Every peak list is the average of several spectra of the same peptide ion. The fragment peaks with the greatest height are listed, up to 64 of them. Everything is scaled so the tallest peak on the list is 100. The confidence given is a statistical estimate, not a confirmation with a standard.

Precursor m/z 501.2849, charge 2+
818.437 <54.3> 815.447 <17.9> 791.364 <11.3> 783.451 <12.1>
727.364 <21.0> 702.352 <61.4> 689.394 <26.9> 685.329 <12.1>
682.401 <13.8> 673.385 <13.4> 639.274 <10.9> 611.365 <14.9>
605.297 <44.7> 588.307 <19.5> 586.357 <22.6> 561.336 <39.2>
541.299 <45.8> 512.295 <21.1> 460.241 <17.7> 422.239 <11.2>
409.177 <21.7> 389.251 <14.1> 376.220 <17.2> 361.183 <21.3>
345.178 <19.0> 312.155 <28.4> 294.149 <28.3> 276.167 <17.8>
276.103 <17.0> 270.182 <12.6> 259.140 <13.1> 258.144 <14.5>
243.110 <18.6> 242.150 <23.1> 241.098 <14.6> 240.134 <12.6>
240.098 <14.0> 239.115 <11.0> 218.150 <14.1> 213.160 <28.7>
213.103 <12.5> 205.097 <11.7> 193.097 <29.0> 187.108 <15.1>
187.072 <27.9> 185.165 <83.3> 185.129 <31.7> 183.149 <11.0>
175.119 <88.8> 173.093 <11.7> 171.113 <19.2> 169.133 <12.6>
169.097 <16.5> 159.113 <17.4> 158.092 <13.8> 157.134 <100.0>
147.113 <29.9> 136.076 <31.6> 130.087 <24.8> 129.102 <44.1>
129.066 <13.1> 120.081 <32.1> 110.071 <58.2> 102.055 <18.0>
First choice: VSAASPLTQK (probable)
Bond coverage: 6 of 9
Order not fixed by the main ion series: V1-S2, P6-L7, T8-Q9
Marked peaks: y1-H2O 129.102, y1-NH3 130.087, y1 147.113, a2 159.113, b2-H2O 169.097, b2 187.108, b3-H2O 240.134, b3 258.144, y3 376.220, y5 586.357, y6 673.385

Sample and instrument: Derived from Escherichia coli. The experiment used HCD for fragmentation.